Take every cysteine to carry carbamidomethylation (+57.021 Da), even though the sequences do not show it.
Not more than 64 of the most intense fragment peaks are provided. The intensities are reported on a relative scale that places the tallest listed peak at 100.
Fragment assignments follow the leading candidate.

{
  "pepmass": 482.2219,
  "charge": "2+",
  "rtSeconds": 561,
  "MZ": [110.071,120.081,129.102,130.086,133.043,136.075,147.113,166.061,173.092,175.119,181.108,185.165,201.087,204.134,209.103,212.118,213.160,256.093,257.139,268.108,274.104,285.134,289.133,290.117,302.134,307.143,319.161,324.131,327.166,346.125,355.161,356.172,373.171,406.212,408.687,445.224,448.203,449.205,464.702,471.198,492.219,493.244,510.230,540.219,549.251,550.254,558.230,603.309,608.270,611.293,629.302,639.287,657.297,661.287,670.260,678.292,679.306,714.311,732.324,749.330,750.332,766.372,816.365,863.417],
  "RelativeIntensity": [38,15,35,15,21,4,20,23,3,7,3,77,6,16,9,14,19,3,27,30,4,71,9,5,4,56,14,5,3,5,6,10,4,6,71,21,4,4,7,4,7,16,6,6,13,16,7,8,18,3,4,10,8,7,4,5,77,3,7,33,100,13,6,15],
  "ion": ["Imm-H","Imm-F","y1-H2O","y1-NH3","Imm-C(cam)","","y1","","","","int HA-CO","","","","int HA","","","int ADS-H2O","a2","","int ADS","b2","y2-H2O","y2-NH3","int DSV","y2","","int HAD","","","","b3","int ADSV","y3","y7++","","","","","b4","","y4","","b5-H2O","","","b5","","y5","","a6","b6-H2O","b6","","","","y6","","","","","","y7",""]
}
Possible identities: {"FHADSVCK": "99%"}
Modifications: only the fixed ones | Formula: C41H62N12O13S | Calculated monoisotopic mass: 962.4280 Da | Mass error: +1.3 ppm | Matched intensity: 54% | Cleavages seen: 7 of 7 | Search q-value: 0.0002 | Observed mass: 962.429 Da | Stretches of unproven order: none

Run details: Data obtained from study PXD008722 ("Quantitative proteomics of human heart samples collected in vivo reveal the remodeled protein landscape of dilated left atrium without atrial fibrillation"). The sample under study is from Homo sapiens. Sample conditions: material: right atrium biopsy; clinical group: mitral valve regurgitation; fraction: 7. Digestion of the proteins employed trypsin. The mass spectrometer used was Q Exactive, with HCD as the fragmentation method.